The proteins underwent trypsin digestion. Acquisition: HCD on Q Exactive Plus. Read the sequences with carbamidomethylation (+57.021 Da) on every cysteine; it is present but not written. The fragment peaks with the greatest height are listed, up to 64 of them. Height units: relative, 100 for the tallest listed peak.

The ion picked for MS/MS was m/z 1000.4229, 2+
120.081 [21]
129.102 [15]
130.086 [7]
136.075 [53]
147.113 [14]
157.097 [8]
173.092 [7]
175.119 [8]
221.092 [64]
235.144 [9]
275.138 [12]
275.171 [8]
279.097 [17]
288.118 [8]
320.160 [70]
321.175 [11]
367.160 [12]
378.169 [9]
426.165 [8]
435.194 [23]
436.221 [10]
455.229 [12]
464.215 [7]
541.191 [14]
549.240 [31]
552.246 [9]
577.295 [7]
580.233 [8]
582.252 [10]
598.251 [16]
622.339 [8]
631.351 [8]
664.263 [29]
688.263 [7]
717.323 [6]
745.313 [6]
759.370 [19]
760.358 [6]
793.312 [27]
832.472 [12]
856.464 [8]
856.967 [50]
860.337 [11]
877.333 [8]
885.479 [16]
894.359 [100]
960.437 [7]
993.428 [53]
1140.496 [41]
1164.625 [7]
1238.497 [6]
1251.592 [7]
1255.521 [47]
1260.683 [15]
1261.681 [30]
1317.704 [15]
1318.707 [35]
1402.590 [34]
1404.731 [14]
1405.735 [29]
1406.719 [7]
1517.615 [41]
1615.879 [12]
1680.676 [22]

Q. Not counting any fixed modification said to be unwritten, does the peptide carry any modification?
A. Negative.

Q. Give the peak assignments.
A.
147.11  y1 +K
275.17  y2 +Q
549.24  y4 +NC
664.26  y5 +D
793.31  y6 +E
894.36  y7 +T
993.43  y8 +V
1140.50  y9 +F
1255.52  y10 +D
1402.59  y11 +F
1517.62  y12 +D
1680.68  y13 +Y
221.09  b2 +YG
320.16  b3 +V
598.25  b5 +YD
745.31  b6 +F
860.34  b7 +D
129.10  y1-H2O
130.09  y1-NH3
877.33  y7-NH3
1238.50  y10-NH3
580.23  b5-H2O
717.32  a6
157.10  internal-GV
279.10  internal-YD
426.17  internal-YDF
541.19  internal-YDFD
120.08  imm F
136.08  imm Y

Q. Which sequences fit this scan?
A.
  YGVYDFDFVTEDNCQK, 0.99

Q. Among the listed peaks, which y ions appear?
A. y1, y2, y4, y5, y6, y7, y8, y9, y10, y11, y12 and y13.

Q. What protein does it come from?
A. ADF-H domain-containing protein (AXG93_773s1160, A0A176W9W4), residues 67 to 82; the same sequence is also encoded elsewhere (other genes: 1).

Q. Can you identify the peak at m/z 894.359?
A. m/z 894.359 is labelled y7, which refers to the last 7 residues (TEDNCQK), charge 1+.